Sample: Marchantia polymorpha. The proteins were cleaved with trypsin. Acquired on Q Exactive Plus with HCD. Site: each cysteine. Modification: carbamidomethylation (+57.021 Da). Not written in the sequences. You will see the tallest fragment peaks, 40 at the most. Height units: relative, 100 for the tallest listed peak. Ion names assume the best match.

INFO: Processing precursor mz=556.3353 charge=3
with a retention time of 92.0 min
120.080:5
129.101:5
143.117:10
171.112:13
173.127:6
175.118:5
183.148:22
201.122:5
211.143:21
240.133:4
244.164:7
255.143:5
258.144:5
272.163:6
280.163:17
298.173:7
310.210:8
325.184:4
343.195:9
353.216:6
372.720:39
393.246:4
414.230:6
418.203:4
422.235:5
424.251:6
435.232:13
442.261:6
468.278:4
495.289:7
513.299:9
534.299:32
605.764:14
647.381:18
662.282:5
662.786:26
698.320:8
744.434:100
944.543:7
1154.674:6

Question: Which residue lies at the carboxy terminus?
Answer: It is arginine (R).

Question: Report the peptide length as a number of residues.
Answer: 16 residues.

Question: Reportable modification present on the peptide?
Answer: No, none to report.

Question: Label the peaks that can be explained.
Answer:
143.12  a(2)+
171.11  b(2)+
173.13  int(SL-CO)
175.12  y(1)+
183.15  int(PL-CO)
201.12  int(SL)
211.14  int(PL)
240.13  b(3)-H2O+
255.14  y(2)-NH3+
258.14  b(3)+
280.16  int(PLS-H2O)
298.17  int(PLS)
310.21  int(PLV)
343.20  int(ASLA)
353.22  b(4)-H2O+
372.72  y(6)++
418.20  y(3)-NH3+
424.25  b(5)-H2O+
435.23  y(3)+
442.26  b(5)+
495.29  b(6)-H2O+
513.30  b(6)+
534.30  y(4)+
647.38  y(5)+
744.43  y(6)+
944.54  y(8)+
1154.67  y(10)+

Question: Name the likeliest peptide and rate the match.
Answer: VASLAAPLSIPLVYPR, near certain

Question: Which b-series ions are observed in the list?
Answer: b2, b3, b5 and b6.